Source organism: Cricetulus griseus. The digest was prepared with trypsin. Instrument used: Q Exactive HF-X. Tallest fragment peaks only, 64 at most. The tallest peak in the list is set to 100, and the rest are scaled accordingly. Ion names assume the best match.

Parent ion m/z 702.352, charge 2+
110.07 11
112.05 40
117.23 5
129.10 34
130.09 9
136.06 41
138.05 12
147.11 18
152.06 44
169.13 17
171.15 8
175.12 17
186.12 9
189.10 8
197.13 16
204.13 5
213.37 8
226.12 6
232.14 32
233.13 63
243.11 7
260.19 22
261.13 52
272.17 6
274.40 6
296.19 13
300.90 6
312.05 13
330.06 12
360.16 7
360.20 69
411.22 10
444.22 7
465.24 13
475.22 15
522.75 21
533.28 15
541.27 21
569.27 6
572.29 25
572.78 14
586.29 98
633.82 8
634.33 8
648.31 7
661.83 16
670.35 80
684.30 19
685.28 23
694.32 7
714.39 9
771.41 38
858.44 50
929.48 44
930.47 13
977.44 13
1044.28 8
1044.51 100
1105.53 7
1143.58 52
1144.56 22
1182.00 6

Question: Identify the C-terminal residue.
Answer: Residue: arginine (R).

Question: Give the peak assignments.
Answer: 175.12 is y1 +R, 586.29 is y5, 714.39 is y6 +K, 771.41 is y7 +G, 858.44 is y8 +S, 929.48 is y9 +A, 465.24 is y9++, 1143.58 is y11 +VN(deam), 572.29 is y11++, 261.13 is b2 +M(ox)L, 360.20 is b3 +V, 475.22 is b4 +N(deam), 1044.51 is b10, 522.75 is b10++, 569.27 is y5-NH3, 197.13 is b2-CH4SO, 233.13 is a2, 670.35 is precursor-CH4SO++, 186.12 is int GK

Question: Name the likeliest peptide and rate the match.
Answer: M(ox)LVN(deam)ASGKPEGQR
Match confidence: 0.99

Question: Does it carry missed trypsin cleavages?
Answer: No missed sites.

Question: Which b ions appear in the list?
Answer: b2, b3, b4 and b10.